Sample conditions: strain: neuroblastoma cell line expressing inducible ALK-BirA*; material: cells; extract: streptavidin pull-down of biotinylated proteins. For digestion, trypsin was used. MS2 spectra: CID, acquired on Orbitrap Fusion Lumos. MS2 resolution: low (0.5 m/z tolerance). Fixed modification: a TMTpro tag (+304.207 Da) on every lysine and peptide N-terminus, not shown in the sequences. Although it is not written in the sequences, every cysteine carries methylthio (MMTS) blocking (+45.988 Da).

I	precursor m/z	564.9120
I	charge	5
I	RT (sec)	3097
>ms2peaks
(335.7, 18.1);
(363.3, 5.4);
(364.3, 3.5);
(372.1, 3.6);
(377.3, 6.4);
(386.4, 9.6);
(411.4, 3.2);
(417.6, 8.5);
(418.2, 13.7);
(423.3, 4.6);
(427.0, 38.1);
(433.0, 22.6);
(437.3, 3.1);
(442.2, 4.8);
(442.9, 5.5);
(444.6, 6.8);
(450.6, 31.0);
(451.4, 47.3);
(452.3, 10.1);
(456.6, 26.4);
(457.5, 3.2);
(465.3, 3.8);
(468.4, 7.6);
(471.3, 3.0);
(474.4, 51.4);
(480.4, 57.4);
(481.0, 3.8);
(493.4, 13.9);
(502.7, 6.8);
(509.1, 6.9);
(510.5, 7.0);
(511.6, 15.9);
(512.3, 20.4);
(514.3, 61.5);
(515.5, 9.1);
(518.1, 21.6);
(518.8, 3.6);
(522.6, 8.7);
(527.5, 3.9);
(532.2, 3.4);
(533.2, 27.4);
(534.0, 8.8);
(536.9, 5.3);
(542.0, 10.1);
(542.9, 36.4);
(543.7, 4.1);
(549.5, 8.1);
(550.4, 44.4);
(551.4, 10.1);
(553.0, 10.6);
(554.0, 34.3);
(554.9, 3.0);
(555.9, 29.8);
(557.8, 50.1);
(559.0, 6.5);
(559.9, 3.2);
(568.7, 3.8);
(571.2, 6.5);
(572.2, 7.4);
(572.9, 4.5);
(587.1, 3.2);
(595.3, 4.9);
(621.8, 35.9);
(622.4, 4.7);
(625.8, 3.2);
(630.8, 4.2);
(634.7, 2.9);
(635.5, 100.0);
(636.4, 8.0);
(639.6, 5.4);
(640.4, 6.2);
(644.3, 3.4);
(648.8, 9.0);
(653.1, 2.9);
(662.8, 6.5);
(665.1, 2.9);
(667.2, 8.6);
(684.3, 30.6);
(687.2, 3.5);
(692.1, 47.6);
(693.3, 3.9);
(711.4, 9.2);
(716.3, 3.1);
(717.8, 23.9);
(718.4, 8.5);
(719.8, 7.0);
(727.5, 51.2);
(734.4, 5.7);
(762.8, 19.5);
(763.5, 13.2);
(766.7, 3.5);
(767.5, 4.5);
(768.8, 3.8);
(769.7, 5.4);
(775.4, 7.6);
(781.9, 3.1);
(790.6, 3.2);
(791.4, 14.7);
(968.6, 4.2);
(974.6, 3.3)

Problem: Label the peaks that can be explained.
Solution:
y1 +K: 451.4
y2 +V: 550.4
y7++: 554.0
y9++ +IY: 692.1
y10++ +A: 727.5
b1 +I: 418.2
b4++ +DHT: 386.4
b11+++: 480.4
b15+++ or y8++: 635.5
y16+++ or b10++: 684.3
y1 13C: 452.3
y2 13C: 551.4

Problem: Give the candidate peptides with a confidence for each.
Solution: IDHTGFSPHAAIYSTRPDVK [0.99]

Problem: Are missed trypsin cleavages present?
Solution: Missed cleavages: none.